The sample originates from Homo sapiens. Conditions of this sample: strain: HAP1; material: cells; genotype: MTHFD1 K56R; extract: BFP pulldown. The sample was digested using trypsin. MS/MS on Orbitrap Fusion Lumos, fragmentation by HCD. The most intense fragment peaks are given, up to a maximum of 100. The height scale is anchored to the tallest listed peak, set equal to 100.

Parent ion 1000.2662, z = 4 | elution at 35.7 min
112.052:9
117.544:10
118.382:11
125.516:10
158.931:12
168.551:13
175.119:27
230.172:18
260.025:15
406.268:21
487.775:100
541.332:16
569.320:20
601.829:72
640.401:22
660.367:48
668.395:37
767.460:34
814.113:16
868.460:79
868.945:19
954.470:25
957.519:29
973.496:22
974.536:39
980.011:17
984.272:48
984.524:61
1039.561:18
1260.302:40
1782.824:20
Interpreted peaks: 175.119: y1 +R; 660.367: y6; 974.536: y9 +TGR; 487.775: y9++; 601.829: y11++ +LD; 868.460: y16++; 954.470: y18++ +GD; 406.268: b1 +[TMTpro]-T; 569.320: b2 +Y; 668.395: b3 +V; 767.460: b4 +V; 1039.561: b7 +TGN; 957.519: y9-NH3; 541.332: a2; 640.401: a3; 984.272: precursor-CH4SO++++; 984.524: precursor-CH4SO++++ isotope
Candidate: [TMTpro]-TYVVTGNM[Oxidation]GSNDK[TMTpro]VGDFVATDLDTGRPSTTVR
Est. probability: 90%
PTMs: a TMTpro tag on the N-terminus, oxidation on M8 and a TMTpro tag on K13 | Error: +0.2 ppm | Source protein: Desmoglein-1 (DSG1, Q02413) | Location: 391-422 | Taxon: Homo sapiens | Measured neutral mass: 3997.036 Da | Residues whose order the peaks leave open: T5-N7, M8-V14, G15-D16, F17-D21, L22-D23, T24-R26, P27-V31